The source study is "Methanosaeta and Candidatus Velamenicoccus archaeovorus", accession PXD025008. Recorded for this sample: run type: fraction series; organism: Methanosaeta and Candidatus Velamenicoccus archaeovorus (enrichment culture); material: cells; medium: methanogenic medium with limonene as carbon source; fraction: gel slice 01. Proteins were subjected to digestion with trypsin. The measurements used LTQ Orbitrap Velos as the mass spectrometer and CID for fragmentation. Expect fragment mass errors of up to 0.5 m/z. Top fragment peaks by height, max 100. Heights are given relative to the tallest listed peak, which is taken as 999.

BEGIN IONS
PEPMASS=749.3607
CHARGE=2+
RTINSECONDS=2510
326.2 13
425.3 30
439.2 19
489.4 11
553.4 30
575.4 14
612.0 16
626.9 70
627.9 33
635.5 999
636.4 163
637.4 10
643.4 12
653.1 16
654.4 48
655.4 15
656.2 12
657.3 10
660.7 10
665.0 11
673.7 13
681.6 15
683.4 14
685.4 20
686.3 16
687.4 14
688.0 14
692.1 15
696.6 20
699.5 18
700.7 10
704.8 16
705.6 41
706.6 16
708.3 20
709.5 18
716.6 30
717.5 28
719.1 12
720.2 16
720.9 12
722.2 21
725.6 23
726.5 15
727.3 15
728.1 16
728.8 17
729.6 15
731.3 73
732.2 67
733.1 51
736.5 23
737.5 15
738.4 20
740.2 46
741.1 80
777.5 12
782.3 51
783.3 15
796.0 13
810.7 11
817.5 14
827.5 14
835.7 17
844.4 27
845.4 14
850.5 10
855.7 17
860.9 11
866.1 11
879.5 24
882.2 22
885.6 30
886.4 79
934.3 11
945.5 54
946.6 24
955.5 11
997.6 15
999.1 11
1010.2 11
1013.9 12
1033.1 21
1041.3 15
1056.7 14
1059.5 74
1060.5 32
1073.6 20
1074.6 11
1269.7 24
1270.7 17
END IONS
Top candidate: DLPLNYQTQM[+15.9949]MK
Reliability: weak, 50%
Competing matches: DLPLNYQTQMM[+15.9949]K (weak, 40%)
Too few site-determining ions to place the modification firmly.
Observed mass: 1496.707 Da
Explained peaks, assuming the first: y3 at 425.3, y5 at 654.4, y6 at 782.3, y8 at 1059.5, y10 at 1269.7, y10^2 at 635.5, b6 at 716.6, b7 at 844.4, y5 M+1 at 655.4, y6 M+1 at 783.3, b7 M+1 at 845.4, y8 M+1 at 1060.5, y10 M+1 at 1270.7